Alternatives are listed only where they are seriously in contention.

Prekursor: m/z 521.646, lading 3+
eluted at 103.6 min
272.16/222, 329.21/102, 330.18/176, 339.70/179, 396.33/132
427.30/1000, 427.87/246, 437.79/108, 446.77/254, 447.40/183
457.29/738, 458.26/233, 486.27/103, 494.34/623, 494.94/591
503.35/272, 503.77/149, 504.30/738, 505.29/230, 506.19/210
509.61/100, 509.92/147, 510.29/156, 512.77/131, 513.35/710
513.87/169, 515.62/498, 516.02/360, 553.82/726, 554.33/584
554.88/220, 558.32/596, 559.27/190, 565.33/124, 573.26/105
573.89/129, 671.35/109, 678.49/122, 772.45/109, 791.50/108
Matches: {"[+304.2071]-M[+15.9949]ILLTLTGQPR": "99%"}
Modified residues: a TMTpro tag on the N-terminus and oxidation on M1
Elemental formula: C63[13C]7H124N16[15N]2O19S
Calculated monoisotopic mass: 1561.9186 Da
Cleavages seen: 7 of 10
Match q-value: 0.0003
Protein match: NADH-ubiquinone oxidoreductase chain 5 (MT-ND5, P03915)
Position in protein: 426-436
Organism: Homo sapiens
Observed mass: 1561.916 Da
Identified fragments:
272.16/222 (y2), 329.21/102 (unassigned), 330.18/176 (unassigned), 339.70/179 (unassigned), 396.33/132 (unassigned)
427.30/1000 (unassigned), 427.87/246 (unassigned), 437.79/108 (unassigned), 446.77/254 (b5++), 447.40/183 (unassigned)
457.29/738 (y4), 458.26/233 (y4 13C), 486.27/103 (unassigned), 494.34/623 (b6-H2O++), 494.94/591 (unassigned)
503.35/272 (b6++), 503.77/149 (unassigned), 504.30/738 (unassigned), 505.29/230 (unassigned), 506.19/210 (unassigned)
509.61/100 (unassigned), 509.92/147 (unassigned), 510.29/156 (unassigned), 512.77/131 (unassigned), 513.35/710 (unassigned)
513.87/169 (unassigned), 515.62/498 (parent-H2O+++), 516.02/360 (unassigned), 553.82/726 (b7++), 554.33/584 (unassigned)
554.88/220 (unassigned), 558.32/596 (y5), 559.27/190 (y5 13C), 565.33/124 (b2), 573.26/105 (unassigned)
573.89/129 (unassigned), 671.35/109 (y6), 678.49/122 (b3), 772.45/109 (y7), 791.50/108 (b4)

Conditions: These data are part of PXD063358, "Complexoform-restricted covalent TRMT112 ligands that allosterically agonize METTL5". The sample material stems from Homo sapiens. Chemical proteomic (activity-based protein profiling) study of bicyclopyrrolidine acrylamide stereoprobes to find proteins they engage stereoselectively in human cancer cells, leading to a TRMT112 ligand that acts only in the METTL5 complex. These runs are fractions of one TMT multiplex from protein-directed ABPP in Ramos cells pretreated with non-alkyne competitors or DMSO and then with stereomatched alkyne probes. Conditions of this sample: strain: Ramos; material: cells; extract: streptavidin enrichment of probe-labelled proteins (protein-directed ABPP); method: TMT multiplex, MS3, Orbitrap; multiplexed conditions: DMSO or competitors FWG-1A, FWG-1B, FWG-2A, FWG-2B (50 µM, 3 h) followed by alkyne probes FWG-3A, FWG-3B, FWG-4A, FWG-4B (10 µM, 1 h); fraction: 03. Digestion protease: trypsin. The data were collected using CID fragmentation. Fragment masses are of low resolution, good to about 0.5 m/z.